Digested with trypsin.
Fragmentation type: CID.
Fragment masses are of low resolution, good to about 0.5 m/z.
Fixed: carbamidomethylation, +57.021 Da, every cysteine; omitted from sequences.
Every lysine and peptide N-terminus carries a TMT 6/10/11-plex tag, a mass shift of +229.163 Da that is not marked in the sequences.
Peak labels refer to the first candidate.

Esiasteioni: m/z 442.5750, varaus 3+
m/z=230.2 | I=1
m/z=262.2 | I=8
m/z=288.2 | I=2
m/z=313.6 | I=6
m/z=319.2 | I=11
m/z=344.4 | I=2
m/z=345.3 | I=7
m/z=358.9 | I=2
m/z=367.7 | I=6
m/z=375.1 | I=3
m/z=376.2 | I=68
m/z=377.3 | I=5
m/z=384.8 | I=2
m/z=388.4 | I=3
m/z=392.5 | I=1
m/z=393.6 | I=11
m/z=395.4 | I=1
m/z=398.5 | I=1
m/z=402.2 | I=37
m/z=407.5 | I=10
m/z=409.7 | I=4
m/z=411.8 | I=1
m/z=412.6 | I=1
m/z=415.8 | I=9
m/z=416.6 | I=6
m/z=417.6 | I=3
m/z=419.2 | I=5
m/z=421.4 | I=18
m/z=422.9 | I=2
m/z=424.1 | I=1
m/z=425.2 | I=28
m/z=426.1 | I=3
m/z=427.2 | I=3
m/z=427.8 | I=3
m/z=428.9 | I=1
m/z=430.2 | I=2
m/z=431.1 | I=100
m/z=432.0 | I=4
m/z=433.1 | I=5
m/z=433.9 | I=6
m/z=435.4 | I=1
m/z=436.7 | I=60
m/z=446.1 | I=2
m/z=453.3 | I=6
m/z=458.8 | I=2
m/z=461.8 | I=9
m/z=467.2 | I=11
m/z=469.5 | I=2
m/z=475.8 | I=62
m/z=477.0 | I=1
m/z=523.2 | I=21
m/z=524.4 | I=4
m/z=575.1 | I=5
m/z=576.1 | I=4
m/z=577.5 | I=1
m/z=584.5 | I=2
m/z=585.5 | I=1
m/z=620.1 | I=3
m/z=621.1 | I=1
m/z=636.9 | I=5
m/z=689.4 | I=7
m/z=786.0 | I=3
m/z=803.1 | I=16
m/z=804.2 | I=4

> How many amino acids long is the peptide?
Residue count: 7.

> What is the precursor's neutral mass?
1324.703 Da, found by subtracting 1.00728 from the m/z and multiplying the difference by 3.

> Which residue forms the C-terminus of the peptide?
Lysine (K)

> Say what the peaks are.
376.2 -> y1, 523.2 -> y2, 262.2 -> y2²⁺, 319.2 -> y3²⁺, 446.1 -> b2, 689.4 -> b4, 345.3 -> b4²⁺, 803.1 -> b5, 402.2 -> b5²⁺, 475.8 -> b6²⁺, 393.6 -> b5-H2O²⁺ or b5-NH3²⁺, 467.2 -> b6-H2O²⁺ or b6-NH3²⁺, 436.7 -> precursor-H2O³⁺, 377.3 -> y1 isotope, 524.4 -> y2 isotope, 804.2 -> b5 isotope

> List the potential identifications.
- TDENNFK (98%)

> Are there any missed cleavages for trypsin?
No, none.

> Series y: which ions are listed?
y1, y2 and y3.